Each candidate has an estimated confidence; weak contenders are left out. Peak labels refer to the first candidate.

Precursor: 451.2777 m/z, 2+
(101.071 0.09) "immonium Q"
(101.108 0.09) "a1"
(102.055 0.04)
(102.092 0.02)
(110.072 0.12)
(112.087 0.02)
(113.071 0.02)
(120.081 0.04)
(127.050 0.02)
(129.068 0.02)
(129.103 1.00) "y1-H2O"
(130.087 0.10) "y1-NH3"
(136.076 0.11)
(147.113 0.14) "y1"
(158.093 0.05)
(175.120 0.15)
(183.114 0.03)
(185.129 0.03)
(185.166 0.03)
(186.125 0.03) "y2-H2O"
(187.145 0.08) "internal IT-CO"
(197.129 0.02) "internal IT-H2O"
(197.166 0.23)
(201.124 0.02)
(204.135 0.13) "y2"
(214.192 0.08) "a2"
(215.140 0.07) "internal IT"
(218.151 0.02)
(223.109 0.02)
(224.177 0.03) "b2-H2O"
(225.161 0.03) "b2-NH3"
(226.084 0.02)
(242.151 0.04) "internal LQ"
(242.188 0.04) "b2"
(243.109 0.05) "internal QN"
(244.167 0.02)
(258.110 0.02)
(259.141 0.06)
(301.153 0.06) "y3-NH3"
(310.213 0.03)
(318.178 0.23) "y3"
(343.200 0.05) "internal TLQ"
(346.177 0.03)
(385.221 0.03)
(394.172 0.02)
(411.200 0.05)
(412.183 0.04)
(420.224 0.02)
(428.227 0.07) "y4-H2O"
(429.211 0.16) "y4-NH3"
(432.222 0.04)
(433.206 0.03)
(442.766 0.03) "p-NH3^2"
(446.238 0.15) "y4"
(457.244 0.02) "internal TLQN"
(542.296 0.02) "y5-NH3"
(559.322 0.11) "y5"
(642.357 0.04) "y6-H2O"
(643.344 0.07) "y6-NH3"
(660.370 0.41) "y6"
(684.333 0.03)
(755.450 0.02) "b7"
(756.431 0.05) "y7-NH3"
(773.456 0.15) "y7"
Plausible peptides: {"KITLQNGK": "99%"}
Modifications: none; Error: +1.8 ppm; Share of listed intensity explained: 72%; Backbone bonds with an ion: 7 of 7; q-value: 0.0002; Order not shown by the fragments: none

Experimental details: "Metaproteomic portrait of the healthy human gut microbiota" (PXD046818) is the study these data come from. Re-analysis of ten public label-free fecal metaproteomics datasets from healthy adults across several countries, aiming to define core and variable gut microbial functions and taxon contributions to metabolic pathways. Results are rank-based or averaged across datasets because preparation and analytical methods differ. Sample details: organism: human gut metagenome; material: feces; clinical group: healthy. Enzyme: trypsin. Setup: orbitrap, HCD.